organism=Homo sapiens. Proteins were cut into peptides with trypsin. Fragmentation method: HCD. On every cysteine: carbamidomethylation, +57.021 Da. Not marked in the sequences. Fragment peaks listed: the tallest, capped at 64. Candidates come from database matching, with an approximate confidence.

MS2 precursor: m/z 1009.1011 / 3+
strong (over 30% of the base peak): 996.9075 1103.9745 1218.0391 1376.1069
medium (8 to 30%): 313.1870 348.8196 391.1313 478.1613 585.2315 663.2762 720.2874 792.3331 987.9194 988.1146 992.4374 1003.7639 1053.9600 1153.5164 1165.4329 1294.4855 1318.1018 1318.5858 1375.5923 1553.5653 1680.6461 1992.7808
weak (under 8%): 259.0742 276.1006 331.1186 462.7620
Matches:
1. M(ox)QDSLEVTLPSKQEEEDEEEEEEEK, near certain
Molecular formula: C122H193N29O58S
Monoisotopic mass: 3024.2765 Da
Precursor error: +1.6 ppm
Bond coverage: 13 of 24
Source protein: Transcription cofactor vestigial-like protein 3 (VGLL3, A8MV65)
Protein positions: 51-75
Species: Homo sapiens
Neutral mass: 3024.281 Da
Peak annotations: y5 (663.2762); y6 (792.3331); y9 (1165.4329); y10 (1294.4855); y13 (1680.6461); y16 (1992.7808); y16++ (996.9075); y18++ (1103.9745); y19++ (1153.5164); y20++ (1218.0391); y22++ (1318.1018); b2 (276.1006); b3 (391.1313); b4 (478.1613); b6 (720.2874); b23++ (1375.5923); y16-H2O++ (987.9194); b2-NH3 (259.0742); internal PSK (313.1870)